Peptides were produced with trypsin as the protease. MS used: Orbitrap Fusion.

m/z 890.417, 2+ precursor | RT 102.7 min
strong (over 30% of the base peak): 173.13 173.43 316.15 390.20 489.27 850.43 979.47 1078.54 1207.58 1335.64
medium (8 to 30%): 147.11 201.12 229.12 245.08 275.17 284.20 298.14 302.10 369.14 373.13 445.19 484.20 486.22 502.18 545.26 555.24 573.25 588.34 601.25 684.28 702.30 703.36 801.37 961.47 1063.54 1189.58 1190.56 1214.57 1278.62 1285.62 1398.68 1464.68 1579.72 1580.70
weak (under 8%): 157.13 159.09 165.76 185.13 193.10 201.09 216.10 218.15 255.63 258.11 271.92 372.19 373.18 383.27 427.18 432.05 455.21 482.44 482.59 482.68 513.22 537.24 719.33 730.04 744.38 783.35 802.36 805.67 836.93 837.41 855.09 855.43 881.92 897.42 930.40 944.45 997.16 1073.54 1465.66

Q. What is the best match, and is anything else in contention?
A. SLDEGAEVEFDVVN[+0.9840]GAK
Posterior probability: 99%

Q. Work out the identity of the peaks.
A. 979.47 is y9; 390.20 is y4; 1078.54 is y10; 1207.58 is y11; 173.13 is a2; 850.43 is y8; 489.27 is y5; 1335.64 is y13; 316.15 is b3; 1278.62 is y12; 703.36 is y7; 201.12 is b2; 302.10 is int DEG; 245.08 is int DE; 588.34 is y6; 275.17 is y3; 702.30 is b7; 484.20 is b5-H2O; 555.24 is b6-H2O; 684.28 is b7-H2O; 573.25 is b6; 961.47 is y9-H2O; 1189.58 is y11-H2O; 229.12 is int LD; 801.37 is b8; 373.13 is int DEGA; 1190.56 is y11-NH3; 445.19 is b4; 545.26 is a6; 1579.72 is y15; 147.11 is y1; 298.14 is b3-H2O; 1464.68 is y14; 372.19 is y4-H2O; 783.35 is b8-H2O; 258.11 is int EGA; 427.18 is b4-H2O; 930.40 is b9; 218.15 is y2; 201.09 is int AE

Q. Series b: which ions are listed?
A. b2, b3, b4, b6, b7, b8 and b9.

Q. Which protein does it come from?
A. Cold-shock protein (ABID13_000649, A0A3E2VJ18, Enterocloster citroniae), residues 39 to 55.